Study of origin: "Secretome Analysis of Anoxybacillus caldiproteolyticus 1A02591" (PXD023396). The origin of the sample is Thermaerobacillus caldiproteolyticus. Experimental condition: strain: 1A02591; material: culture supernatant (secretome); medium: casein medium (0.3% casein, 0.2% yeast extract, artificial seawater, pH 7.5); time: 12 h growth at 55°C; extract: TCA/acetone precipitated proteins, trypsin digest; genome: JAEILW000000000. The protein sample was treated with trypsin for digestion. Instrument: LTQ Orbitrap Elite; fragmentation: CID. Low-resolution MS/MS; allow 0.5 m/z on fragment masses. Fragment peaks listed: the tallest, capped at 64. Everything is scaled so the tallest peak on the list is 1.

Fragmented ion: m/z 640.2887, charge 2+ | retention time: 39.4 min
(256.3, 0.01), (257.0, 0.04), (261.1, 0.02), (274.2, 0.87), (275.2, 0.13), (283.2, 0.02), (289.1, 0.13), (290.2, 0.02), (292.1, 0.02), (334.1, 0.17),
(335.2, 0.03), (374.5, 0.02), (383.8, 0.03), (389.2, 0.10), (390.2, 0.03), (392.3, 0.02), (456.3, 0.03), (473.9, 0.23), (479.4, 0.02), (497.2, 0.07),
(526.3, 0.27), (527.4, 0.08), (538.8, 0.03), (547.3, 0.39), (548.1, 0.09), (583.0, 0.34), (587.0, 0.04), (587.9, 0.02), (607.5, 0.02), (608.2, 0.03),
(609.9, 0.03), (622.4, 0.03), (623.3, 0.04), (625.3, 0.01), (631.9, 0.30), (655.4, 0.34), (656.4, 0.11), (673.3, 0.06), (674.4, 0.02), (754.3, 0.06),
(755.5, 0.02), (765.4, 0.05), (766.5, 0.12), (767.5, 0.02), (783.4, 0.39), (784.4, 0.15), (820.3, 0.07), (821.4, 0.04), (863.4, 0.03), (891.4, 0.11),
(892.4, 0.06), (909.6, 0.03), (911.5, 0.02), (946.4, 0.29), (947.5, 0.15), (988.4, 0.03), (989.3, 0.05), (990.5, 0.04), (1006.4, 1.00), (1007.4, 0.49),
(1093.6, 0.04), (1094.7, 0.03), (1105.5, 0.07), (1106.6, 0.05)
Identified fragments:
y2+	274.2
y3+	389.2
y4+	526.3
y5+	655.4
y6+	783.4
y7+	946.4
y7++	473.9
y8+	1093.6
y8++	547.3
y9++	583.0
b3+	334.1
b4+	497.2
b5+	625.3
b6+	754.3
b7+	891.4
b8+	1006.4
b9+	1105.5
y6-H2O+	765.4
b5-NH3+	608.2
b8-H2O+	988.4
b8-NH3+	989.3
a7+	863.4
y3+ isotope	390.2
y4+ isotope	527.4
y5+ isotope	656.4
b6+ isotope	755.5
y6+ isotope	784.4
b7+ isotope	892.4
y7+ isotope	947.5
b8-NH3+ isotope	990.5
b8+ isotope	1007.4
y8+ isotope	1094.7
b9+ isotope	1106.6
Candidate: DAFYQEHDVR, 0.99
Mods: none
Formula: C56H78N16O19
Monoisotopic mass: 1278.5629 Da
Explained intensity: 80%
Bonds covered: 9 of 9
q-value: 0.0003
Protein match: Dihydrolipoyllysine-residue succinyltransferase component of 2-oxoglutarate dehydrogenase complex (HNR31_002983, A0A7W0BZM2)
Protein's organism: Thermaerobacillus caldiproteolyticus
Neutral mass: 1278.563 Da